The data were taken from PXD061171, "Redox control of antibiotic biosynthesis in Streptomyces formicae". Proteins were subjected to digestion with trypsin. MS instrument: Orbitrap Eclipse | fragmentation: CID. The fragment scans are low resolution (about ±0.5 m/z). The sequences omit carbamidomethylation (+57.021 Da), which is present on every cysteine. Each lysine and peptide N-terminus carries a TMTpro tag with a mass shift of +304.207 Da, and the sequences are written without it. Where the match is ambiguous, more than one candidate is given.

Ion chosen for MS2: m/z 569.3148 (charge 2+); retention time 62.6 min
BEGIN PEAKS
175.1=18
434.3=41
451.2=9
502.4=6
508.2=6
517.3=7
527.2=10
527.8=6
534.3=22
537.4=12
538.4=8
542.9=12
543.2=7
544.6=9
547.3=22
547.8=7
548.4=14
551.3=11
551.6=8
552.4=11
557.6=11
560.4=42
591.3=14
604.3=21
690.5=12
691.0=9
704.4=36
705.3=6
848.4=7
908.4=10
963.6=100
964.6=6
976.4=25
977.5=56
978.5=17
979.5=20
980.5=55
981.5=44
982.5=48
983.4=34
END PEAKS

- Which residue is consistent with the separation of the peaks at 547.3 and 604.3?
  The interval measures 57.0 and matches glycine (G), residue mass 57.0.

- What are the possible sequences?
  1. ELGPFDR 0.99

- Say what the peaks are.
  m/z 175.1: y1
m/z 534.3: y4
m/z 591.3: y5
m/z 704.4: y6
m/z 434.3: b1
m/z 547.3: b2
m/z 604.3: b3
m/z 848.4: b5
m/z 963.6: b6
m/z 517.3: y4-NH3
m/z 560.4: precursor-H2O++
m/z 705.3: y6 isotope
m/z 964.6: b6 isotope